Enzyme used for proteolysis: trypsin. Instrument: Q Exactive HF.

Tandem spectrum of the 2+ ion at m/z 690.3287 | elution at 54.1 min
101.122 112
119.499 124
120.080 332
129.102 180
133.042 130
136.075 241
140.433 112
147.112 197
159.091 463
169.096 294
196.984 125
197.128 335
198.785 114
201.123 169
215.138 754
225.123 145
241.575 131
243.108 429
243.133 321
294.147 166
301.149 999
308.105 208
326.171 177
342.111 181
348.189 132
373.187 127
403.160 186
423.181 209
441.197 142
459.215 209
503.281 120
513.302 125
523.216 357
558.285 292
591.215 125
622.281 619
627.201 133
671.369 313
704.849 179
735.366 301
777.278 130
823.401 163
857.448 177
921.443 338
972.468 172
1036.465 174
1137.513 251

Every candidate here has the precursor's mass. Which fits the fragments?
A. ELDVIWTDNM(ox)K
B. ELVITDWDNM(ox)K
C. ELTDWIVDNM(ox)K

Final answer: C, ELTDWIVDNM(ox)K. The counts of b and y ions that match are 7 for A, 8 for B and 12 for C.

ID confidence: firm
Explained peaks:
y1-H2O 129.10
y1 147.11
imm(W) 159.09
a2 215.14
b2-H2O 225.12
b2 243.13
y2 294.15
b3-H2O 326.17
int(TDW) 403.16
b4-H2O 441.20
b4 459.22
y4 523.22
y5-CH4SO 558.29
y5 622.28
y6-CH4SO 671.37
y6 735.37
b7 857.45
y7 921.44
b8 972.47
y8 1036.47
y9 1137.51